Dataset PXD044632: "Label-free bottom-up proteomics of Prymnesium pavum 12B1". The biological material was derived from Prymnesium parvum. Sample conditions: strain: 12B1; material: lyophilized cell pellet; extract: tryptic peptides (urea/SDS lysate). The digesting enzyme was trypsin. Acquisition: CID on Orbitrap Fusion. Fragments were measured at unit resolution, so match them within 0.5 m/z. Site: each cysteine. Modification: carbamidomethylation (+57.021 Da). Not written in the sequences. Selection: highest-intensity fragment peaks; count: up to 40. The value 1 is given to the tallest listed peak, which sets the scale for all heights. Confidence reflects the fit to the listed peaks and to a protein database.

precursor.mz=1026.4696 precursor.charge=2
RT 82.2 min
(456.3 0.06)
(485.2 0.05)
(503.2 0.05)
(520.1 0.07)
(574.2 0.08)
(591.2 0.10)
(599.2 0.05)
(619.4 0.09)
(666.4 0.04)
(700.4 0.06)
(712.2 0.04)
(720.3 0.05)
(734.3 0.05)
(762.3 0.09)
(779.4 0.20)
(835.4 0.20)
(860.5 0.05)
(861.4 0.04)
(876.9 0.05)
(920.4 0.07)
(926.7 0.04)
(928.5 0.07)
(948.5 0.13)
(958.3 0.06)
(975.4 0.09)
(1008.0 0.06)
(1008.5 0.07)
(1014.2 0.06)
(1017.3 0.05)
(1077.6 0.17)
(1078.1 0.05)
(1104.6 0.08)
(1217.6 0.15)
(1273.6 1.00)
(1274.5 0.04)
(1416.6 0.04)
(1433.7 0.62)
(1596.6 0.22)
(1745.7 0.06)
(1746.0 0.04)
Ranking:
  VLNEYCPVEIDEANVCK (prob. 99%)
Molecular formula: C87H138N22O31S2; Matched intensity: 81%; Bonds covered: 11 of 16; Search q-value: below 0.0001; Protein: Coatomer subunit delta (AB1Y20_012025, A0AB34IPR6); Position in protein: 89-105; Species: Prymnesium parvum; Observed mass: 2050.925 Da; Order not shown by the fragments: V1-L2, N3-E4, P7-V8, N14-V15, C16-K17
Explained peaks: y4 at 520.1; y5 at 591.2; y6 at 720.3; y7 at 835.4; y8 at 948.5; y9 at 1077.6; y11 at 1273.6; y12 at 1433.7; y13 at 1596.6; y15 2+ at 920.4; b4 at 456.3; b5 at 619.4; b6 at 779.4; b8 at 975.4; b9 at 1104.6; b10 at 1217.6; b15 at 1745.7; y4-NH3 at 503.2; y5-NH3 at 574.2; y12-NH3 at 1416.6; b6-NH3 at 762.3; b8-NH3 at 958.3; y11 isotope at 1274.5